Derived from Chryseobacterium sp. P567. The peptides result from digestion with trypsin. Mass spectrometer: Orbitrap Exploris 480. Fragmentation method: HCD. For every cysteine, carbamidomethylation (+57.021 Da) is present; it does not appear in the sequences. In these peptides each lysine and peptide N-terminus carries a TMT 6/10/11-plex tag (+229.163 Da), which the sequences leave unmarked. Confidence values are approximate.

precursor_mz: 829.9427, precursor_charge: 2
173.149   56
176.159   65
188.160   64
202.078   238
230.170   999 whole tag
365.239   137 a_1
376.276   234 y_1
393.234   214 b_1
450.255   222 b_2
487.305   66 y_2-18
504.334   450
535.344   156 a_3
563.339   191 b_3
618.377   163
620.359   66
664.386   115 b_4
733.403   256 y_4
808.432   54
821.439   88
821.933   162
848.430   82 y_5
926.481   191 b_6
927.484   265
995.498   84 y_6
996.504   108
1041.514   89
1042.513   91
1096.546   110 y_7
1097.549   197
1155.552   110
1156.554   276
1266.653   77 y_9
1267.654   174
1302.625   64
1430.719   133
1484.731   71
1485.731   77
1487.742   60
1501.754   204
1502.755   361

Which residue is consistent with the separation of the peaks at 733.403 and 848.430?
Observed difference: 115.027. Matching residue: aspartate (D). Residue mass: 115.027.

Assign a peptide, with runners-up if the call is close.
YGITFDNNEK
Assignment confidence: confident

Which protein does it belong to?
Biopolymer transporter ExbD (QX233_10620, A0AAJ1VJX7, Chryseobacterium gambrini), residues 92 to 101.

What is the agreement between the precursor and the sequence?
Calculated m/z: 829.9431; error: -0.5 ppm.

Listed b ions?
b1, b2, b3, b4 and b6.

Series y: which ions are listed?
y1, y4, y5, y6, y7 and y9.